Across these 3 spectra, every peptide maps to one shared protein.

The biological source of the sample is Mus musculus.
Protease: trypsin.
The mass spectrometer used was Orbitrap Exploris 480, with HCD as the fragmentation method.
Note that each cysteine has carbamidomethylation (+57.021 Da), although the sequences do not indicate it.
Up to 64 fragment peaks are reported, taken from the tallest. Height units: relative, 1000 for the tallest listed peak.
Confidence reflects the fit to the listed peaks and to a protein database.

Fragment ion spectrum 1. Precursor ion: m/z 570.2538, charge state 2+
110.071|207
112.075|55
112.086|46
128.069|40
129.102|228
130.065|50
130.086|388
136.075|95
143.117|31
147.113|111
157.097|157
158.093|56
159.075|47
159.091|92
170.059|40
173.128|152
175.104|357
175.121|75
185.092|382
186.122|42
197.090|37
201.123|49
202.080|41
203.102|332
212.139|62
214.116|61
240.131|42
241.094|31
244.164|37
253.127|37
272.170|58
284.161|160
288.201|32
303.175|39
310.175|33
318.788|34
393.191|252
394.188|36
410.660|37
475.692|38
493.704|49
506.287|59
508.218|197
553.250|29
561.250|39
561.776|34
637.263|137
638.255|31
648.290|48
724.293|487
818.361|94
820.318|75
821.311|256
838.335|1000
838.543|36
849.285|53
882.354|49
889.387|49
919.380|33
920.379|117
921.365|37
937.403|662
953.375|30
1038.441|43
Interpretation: TTVNSEDSMR - 0.99
Labelled peaks: 838.34 -> y7 | 937.40 -> y8 | 724.29 -> y6 | 185.09 -> b2-H2O | 203.10 -> b2 | 821.31 -> y7-NH3 | 393.19 -> y3 | 508.22 -> y4 | 284.16 -> b3-H2O | 173.13 -> internal TV-CO | 637.26 -> y5 | 920.38 -> y8-NH3 | 175.12 -> y1 | 820.32 -> y7-H2O | 214.12 -> internal VN | 158.09 -> y1-NH3 | 201.12 -> internal TV | 112.09 -> R-NH3 immonium | 186.12 -> internal VN-CO | 202.08 -> internal NS | 561.25 -> p-H2O 2+

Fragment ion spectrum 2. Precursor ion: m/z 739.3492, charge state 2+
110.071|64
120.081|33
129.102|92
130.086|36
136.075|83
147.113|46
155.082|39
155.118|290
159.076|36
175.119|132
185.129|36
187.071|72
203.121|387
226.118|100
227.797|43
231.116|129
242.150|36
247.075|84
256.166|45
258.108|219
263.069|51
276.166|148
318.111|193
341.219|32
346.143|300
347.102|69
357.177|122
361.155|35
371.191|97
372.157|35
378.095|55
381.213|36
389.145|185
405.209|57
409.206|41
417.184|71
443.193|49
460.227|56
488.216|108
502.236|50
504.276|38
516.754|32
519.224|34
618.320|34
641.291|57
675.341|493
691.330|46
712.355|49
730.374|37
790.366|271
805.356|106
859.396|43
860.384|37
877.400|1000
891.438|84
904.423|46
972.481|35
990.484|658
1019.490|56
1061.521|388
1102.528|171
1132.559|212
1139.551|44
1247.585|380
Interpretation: VMDAALSDGNVETR - 0.99
Labelled peaks: 877.40 -> y8 | 990.48 -> y9 | 675.34 -> y6 | 1061.52 -> y10 | 203.12 -> a2 | 1247.59 -> y12 | 346.14 -> b3 | 790.37 -> y7 | 258.11 -> internal DAA | 1132.56 -> y11 | 318.11 -> internal MDA | 276.17 -> y2 | 175.12 -> y1 | 231.12 -> b2 | 488.22 -> b5 | 371.19 -> internal DAAL | 247.08 -> internal MD | 187.07 -> internal DA | 417.18 -> b4 | 405.21 -> y3 | 256.17 -> internal AAL | 859.40 -> y8-H2O | 504.28 -> y4 | 860.38 -> b9 | 185.13 -> internal AL | 159.08 -> internal DA-CO | 972.48 -> y9-H2O | 618.32 -> y5
Probably mixed in: M(ox)DDPTVNWSNER (2+, m/z 740.31): 263.07 -> b2 | 378.10 -> b3 | 805.36 -> y6 | 904.42 -> y7 | 1102.53 -> y9

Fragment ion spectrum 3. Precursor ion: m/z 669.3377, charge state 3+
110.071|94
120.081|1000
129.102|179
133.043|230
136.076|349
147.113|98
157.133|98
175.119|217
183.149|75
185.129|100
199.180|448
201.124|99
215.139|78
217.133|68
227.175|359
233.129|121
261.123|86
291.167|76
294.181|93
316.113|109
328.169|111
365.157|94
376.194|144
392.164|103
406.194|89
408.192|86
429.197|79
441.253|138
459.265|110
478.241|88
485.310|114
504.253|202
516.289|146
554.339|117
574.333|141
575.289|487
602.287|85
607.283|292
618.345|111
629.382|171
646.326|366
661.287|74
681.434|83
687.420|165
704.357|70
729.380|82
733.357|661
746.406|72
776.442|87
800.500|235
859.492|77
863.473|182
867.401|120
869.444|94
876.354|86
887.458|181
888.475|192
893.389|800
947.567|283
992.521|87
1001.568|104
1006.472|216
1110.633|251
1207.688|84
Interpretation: IIMTIAEDLLCSAAQNSR - 0.99
Labelled peaks: 893.39 -> y8 | 733.36 -> y7 | 575.29 -> y5 | 199.18 -> a2 | 646.33 -> y6 | 227.18 -> b2 | 133.04 -> C(cam) immonium | 175.12 -> y1 | 1006.47 -> y9 | 504.25 -> y4 | 887.46 -> b8 | 376.19 -> y3 | 441.25 -> b4-H2O | 554.34 -> b5-H2O | 459.27 -> b4 | 316.11 -> internal AED | 185.13 -> internal IA | 157.13 -> internal IA-CO | 869.44 -> b8-H2O | 876.35 -> y8-NH3 | 429.20 -> internal IAED | 215.14 -> internal TI

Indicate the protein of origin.
HEAT repeat-containing protein 5A (Heatr5a, Q5PRF0).